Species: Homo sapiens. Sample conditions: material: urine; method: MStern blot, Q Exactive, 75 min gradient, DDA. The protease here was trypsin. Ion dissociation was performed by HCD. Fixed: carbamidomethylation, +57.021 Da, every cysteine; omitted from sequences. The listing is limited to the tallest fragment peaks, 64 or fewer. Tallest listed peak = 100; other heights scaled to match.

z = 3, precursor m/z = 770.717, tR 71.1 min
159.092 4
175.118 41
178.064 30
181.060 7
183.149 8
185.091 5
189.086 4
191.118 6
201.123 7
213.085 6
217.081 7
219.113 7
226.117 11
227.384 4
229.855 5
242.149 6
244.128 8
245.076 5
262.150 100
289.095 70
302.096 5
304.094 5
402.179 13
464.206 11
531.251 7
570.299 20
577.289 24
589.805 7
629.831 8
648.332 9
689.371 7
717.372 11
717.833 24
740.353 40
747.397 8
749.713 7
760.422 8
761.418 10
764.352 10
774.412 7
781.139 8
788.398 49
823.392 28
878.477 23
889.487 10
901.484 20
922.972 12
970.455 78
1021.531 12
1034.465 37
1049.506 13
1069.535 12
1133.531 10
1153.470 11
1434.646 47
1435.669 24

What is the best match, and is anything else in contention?
CQLKSLGFDKVFM[+15.9949]YLSDSR (confidence 0.99)

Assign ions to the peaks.
175.118 -> y1, 262.150 -> y2, 289.095 -> b2, 402.179 -> b3, 464.206 -> y4, 577.289 -> y5, 629.831 -> b11-18(2+), 717.372 -> y18(3+), 740.353 -> y6, 823.392 -> y7-64, 970.455 -> y8-64, 1034.465 -> y8, 1049.506 -> b9, 1133.531 -> y9